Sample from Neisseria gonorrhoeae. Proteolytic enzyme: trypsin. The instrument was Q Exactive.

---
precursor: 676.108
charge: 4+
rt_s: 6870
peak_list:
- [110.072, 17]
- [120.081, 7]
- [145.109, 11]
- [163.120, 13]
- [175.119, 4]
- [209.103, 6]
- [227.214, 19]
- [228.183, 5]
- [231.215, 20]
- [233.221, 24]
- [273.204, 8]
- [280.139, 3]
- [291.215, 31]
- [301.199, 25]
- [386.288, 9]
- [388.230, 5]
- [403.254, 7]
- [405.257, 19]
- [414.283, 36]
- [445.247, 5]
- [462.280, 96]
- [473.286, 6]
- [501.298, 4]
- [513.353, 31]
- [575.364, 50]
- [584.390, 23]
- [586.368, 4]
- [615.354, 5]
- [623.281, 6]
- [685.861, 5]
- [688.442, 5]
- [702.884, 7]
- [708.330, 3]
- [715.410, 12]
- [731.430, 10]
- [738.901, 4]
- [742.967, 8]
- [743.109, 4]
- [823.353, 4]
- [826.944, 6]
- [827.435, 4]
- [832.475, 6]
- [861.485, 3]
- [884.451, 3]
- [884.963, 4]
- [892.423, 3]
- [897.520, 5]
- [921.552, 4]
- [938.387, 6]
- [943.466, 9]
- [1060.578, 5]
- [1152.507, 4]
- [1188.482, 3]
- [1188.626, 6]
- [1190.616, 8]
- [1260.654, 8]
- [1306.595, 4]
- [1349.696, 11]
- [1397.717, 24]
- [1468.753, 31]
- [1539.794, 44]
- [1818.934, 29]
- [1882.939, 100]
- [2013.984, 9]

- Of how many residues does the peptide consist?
  Peptide length = 23 residues.

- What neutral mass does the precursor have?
  Result 2700.403 Da; calc: (m/z − 1.00728) × 4.

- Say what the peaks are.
  291.215: y1
405.257: y2
462.280: y3
575.364: y4
688.442: y5
301.199: b2
414.283: b3
513.353: b4
584.390: b5
731.430: b6
832.475: b7
1060.578: b9
1260.654: b11
1397.717: b12
1468.753: b13
1539.794: b14
826.944: b15^2
884.451: b16^2
1882.939: b17
2013.984: b18
388.230: y2-NH3
445.247: y3-NH3
1818.934: b17-CH4SO
273.204: a2
386.288: a3
209.103: internal-AH
280.139: internal-AHA
110.072: immonium H
145.109: intact tag

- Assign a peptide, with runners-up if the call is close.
    (itraq4)-GVIVAM(ox)TLDEAHAAIDDMLLGNK(itraq4): high, 99%

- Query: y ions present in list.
  y1, y2, y3, y4 and y5.

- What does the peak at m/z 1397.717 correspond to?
  Peak at m/z 1397.717, assigned b12: the first 12 residues (GVIVAMTLDEAH), charge 1+.